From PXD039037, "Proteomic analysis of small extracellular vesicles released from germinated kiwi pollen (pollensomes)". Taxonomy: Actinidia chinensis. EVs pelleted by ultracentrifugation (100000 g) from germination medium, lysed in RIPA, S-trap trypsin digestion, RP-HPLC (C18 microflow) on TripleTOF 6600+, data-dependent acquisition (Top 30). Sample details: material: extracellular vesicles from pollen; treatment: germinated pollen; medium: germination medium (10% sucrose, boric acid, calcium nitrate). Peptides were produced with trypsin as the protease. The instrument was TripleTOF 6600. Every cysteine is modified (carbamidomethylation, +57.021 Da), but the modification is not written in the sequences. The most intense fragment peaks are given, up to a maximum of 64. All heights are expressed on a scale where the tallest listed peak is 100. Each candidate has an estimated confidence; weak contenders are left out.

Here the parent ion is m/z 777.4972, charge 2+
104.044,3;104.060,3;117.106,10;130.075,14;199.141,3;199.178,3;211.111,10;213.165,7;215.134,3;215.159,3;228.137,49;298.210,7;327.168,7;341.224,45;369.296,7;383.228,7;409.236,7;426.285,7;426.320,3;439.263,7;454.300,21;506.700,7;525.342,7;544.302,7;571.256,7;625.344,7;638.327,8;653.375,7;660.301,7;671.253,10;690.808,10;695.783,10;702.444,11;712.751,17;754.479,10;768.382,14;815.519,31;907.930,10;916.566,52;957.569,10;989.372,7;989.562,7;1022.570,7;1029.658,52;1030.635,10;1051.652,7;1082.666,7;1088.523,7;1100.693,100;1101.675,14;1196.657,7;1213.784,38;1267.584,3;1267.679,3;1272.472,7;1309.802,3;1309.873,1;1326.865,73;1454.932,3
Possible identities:
1) VQLLALTLLETIVK - 50%
2) VQLLALTLLETLVK - 50%
The sequence fits with Ile and with Leu.
Observed mass: 1552.980 Da
Ion assignments, assuming the first: 702.444 [y6], 815.519 [y7 +L], 916.566 [y8 +T], 1029.658 [y9 +L], 1100.693 [y10 +A], 1213.784 [y11 +L], 1326.865 [y12 +L], 1454.932 [y13 +Q], 228.137 [b2 +VQ], 341.224 [b3 +L], 454.300 [b4 +L], 525.342 [b5 +A], 1082.666 [y10-18], 211.111 [b2-17]